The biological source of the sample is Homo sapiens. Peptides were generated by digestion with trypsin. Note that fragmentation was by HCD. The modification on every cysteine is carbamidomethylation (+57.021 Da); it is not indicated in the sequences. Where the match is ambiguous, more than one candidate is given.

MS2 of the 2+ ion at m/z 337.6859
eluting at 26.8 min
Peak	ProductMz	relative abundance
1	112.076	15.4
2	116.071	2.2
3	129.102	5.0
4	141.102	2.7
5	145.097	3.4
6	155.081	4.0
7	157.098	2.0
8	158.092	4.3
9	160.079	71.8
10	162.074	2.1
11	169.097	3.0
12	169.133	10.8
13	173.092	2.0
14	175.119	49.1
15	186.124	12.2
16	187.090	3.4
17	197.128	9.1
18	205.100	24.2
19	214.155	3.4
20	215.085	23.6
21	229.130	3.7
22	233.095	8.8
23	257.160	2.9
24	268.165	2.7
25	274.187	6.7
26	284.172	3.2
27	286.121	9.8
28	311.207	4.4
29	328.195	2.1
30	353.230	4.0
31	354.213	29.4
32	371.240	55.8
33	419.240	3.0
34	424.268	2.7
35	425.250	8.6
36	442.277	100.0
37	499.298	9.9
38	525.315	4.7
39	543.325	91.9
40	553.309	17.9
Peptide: MTAPVR [firm, 99%]
PTMs: none
Formula: C28H51N9O8S
Mass error: -1.3 ppm
Bonds covered: 5 of 5
Source protein: Leucine-rich repeat-containing protein 42 (LRRC42, Q9Y546)
Protein positions: 221-226
Neutral mass: 673.357 Da
Stretches of unproven order: none
Marked peaks: 175.12 y1+ +R, 274.19 y2+ +V, 371.24 y3+ +P, 442.28 y4+ +A, 543.33 y5+ +T, 233.10 b2+ +MT, 158.09 y1-NH3+, 257.16 y2-NH3+, 353.23 y3-H2O+, 354.21 y3-NH3+, 424.27 y4-H2O+, 425.25 y4-NH3+, 525.32 y5-H2O+, 215.09 b2-H2O+, 286.12 b3-H2O+, 205.10 a2+, 141.10 int AP-CO, 145.10 int TA-CO, 155.08 int TA-H2O, 169.10 int AP, 169.13 int PV-CO, 173.09 int TA, 197.13 int PV, 268.17 int APV